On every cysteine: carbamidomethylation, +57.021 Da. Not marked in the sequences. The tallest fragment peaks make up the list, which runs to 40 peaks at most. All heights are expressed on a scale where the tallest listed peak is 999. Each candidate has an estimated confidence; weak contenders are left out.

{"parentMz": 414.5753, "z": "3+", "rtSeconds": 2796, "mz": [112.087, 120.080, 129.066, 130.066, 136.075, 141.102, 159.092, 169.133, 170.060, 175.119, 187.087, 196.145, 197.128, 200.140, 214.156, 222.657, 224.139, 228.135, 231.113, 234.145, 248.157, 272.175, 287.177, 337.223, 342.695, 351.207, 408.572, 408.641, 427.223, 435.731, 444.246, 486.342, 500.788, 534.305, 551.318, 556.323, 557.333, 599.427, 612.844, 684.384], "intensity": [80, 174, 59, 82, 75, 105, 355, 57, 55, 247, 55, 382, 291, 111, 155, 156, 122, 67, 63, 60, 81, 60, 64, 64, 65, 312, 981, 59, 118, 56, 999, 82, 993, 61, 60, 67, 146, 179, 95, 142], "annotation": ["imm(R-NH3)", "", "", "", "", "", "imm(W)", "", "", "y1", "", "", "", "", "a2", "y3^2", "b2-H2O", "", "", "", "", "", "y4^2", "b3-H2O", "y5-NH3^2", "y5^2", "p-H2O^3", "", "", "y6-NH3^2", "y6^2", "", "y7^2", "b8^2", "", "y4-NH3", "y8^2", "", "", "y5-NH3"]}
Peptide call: QLLWQELRR
How sure: secure
Also possible: nothing close
Chemical formula: C56H92N18O14; Mass error: +0.0 ppm; Matched intensity: 68%; Bond coverage: 7 of 8; Species: Mus musculus; Precursor neutral mass: 1240.704 Da; Residues whose order the peaks leave open: L7-R8

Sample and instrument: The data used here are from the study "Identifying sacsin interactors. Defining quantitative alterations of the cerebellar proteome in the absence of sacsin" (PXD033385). Species in the dataset: Homo sapiens and Mus musculus. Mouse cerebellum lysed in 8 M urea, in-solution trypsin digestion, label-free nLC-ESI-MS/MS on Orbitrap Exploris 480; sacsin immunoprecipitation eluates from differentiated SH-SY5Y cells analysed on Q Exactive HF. enzyme=trypsin. The technique used to fragment the peptides was HCD.